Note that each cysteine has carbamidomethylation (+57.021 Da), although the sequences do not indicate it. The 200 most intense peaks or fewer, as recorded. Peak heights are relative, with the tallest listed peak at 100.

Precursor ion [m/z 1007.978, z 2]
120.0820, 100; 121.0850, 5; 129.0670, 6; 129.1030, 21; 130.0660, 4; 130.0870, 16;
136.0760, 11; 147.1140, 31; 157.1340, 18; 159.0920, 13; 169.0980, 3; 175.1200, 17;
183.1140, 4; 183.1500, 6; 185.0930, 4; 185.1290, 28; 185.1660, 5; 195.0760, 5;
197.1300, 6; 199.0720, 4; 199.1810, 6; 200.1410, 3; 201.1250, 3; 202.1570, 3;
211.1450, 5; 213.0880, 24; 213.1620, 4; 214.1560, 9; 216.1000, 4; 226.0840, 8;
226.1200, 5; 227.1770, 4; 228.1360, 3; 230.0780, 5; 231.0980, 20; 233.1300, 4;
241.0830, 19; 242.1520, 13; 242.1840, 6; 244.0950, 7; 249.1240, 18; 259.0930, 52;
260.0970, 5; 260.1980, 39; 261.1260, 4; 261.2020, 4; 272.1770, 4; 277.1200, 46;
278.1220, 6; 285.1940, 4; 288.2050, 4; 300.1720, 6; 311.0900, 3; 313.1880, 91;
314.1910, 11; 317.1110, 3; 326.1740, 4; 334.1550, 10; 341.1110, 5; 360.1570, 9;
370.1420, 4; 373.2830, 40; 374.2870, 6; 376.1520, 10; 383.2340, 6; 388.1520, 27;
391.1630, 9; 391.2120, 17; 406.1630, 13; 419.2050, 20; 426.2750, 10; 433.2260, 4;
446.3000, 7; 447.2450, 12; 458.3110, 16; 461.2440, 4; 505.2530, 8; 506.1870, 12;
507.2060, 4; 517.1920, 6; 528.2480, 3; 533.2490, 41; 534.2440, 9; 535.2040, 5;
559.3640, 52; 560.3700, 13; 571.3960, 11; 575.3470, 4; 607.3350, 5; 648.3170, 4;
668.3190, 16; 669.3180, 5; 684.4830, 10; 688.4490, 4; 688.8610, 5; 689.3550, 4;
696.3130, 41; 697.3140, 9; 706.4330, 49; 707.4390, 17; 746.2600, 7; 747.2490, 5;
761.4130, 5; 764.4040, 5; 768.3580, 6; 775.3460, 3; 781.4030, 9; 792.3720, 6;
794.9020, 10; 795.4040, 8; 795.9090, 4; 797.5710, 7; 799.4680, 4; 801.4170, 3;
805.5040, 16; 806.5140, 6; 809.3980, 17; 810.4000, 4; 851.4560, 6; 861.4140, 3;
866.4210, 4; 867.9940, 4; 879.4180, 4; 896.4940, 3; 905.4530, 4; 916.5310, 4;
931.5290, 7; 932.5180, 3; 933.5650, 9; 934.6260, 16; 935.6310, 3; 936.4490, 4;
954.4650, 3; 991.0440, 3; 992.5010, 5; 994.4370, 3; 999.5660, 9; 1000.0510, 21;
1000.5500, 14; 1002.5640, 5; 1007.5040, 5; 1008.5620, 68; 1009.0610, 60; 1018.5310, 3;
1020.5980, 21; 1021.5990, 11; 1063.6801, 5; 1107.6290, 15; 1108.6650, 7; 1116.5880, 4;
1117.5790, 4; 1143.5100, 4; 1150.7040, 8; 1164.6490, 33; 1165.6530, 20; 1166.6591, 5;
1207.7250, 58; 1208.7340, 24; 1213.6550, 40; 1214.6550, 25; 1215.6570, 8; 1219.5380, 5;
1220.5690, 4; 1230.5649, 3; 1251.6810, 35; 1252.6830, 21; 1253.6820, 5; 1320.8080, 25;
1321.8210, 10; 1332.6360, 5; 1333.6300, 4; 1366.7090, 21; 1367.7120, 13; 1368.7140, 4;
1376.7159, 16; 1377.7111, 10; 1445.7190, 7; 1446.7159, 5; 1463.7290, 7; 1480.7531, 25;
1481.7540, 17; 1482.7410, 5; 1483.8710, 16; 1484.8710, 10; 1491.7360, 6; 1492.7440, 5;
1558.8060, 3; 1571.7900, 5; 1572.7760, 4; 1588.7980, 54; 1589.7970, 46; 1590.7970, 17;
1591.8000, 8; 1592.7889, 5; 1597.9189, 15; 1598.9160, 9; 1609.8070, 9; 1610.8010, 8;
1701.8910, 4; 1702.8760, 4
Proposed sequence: EEFENDSGSSQVFWLLK
Confidence: confident, 99%
Modifications: none
Formula: C91H131N21O31
Monoisotopic mass: 2013.9320 Da
Share of listed intensity explained: 36%
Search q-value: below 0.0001
Order taken from the database: none
Assigned peaks: y1 147.1140; y2 260.1980; y3 373.2830; y4 559.3640; y5 706.4330; y6 805.5040; y7 933.5650; y8 1020.5980; y9 1107.6290; y10 1164.6490; y11 1251.6810; y12 1366.7090; y13 1480.7531; y14 1609.8070; b2 259.0930; b3 406.1630; b4 535.2040; y1-H2O 129.1030; y1-NH3 130.0870; y7-NH3 916.5310; y13-NH3 1463.7290; b2-H2O 241.0830; b3-H2O 388.1520; b4-H2O 517.1920; b6-H2O 746.2600; b6-NH3 747.2490; a2 231.0980; int(NDS) 317.1110; int(FEN) 391.1630; int(VFW) 433.2260; int(FWL) 447.2450; imm F 120.0820; imm W 159.0920; imm F M+1 121.0850; b2 M+1 260.0970; y2 M+1 261.2020; y3 M+1 374.2870; y4 M+1 560.3700; y5 M+1 707.4390; y6 M+1 806.5140; y8 M+1 1021.5990; y10 M+1 1165.6530; y10 M+2 1166.6591; y11 M+1 1252.6830; y11 M+2 1253.6820; y12 M+1 1367.7120; y12 M+2 1368.7140; y13 M+1 1481.7540; y14 M+1 1610.8010

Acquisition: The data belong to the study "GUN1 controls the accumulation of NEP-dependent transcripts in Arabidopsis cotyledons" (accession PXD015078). The material is from Arabidopsis thaliana. Experimental condition: strain: Col-0; genotype: wild type; material: seedlings (cotyledons); treatment: none (no lincomycin); time: 6 days after sowing; extract: soluble protein fraction. Protease used: trypsin. The mass spectrometer was Q Exactive.